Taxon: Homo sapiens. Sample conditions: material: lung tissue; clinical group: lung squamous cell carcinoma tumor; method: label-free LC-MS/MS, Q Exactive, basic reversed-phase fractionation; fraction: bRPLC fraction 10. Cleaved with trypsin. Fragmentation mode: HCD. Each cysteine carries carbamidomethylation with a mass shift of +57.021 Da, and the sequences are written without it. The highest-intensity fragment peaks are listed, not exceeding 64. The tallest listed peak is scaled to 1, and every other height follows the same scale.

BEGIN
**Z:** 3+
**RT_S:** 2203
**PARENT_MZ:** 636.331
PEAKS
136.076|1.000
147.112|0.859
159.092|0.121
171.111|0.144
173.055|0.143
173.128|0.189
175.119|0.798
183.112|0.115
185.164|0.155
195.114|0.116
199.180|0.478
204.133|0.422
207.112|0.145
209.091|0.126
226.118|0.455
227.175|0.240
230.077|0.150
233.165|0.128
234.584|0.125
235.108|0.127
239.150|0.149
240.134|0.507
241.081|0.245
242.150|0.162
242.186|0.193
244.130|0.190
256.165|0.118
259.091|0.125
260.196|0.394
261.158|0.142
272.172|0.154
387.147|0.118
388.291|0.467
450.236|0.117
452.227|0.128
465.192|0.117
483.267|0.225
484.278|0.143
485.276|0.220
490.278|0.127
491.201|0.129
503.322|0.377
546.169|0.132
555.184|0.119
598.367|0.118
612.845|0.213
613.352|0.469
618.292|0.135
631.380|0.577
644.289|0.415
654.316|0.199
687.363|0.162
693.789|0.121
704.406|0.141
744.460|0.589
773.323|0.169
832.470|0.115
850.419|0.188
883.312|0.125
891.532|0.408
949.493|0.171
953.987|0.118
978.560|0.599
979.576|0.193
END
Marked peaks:
mz,ion
147.112,y1
260.196,y2
388.291,y3
503.322,y4
631.380,y5
744.460,y6
891.532,y7
978.560,y8
173.055,b1
242.186,y2-H2O
953.987,precursor²⁺
387.147,int(QEE)
Rank 1: (+43.01)-EKQEEELSFLQDKLK (0.99)
Mods: carbamylation on the N-terminus; Calculated monoisotopic mass: 1905.9684 Da; Cleavages seen: 9 of 14; Protein match: Periplakin (PPL, O60437); Location: 1085-1099